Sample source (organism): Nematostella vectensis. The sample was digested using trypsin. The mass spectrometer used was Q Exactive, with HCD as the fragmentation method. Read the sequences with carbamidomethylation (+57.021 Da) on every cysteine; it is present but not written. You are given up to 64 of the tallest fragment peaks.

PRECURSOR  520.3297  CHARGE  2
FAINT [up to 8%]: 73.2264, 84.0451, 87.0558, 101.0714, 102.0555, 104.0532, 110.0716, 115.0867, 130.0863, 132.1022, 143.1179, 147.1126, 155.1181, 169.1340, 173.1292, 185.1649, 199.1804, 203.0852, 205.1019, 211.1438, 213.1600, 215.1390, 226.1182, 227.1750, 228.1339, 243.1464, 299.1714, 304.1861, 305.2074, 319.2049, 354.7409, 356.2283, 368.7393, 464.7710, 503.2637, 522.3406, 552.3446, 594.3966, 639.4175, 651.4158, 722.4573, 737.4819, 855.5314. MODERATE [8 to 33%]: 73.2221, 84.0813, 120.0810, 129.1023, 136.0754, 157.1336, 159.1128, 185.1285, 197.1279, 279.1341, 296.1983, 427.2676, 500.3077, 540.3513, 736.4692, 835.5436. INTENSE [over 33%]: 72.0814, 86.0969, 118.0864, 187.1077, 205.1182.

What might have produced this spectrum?
LANKIPVVSV
Posterior probability: 0.99

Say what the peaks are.
86.0969 = immonium L/I; 205.1182 = y2; 72.0814 = immonium V; 118.0864 = y1; 187.1077 = y2-H2O; 157.1336 = a2; 540.3513 = b5; 185.1285 = b2; 736.4692 = b7; 197.1279 = int(PV); 427.2676 = b4; 500.3077 = y5; 84.0813 = immonium K-NH3; 296.1983 = int(PVV); 835.5436 = b8; 243.1464 = int(NK); 169.1340 = int(PV-CO); 319.2049 = b6²⁺; 87.0558 = immonium N; 522.3406 = b5-H2O; 304.1861 = y3; 356.2283 = int(NKI); 299.1714 = b3; 368.7393 = b7²⁺; 211.1438 = int(IP); 855.5314 = y8

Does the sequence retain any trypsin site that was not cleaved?
1 left uncut: after K4.

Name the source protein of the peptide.
Uncharacterized protein (NEMVEDRAFT_v1g70058, A7S7J4), residues 334 to 343; it is shared, with other genes numbering 2.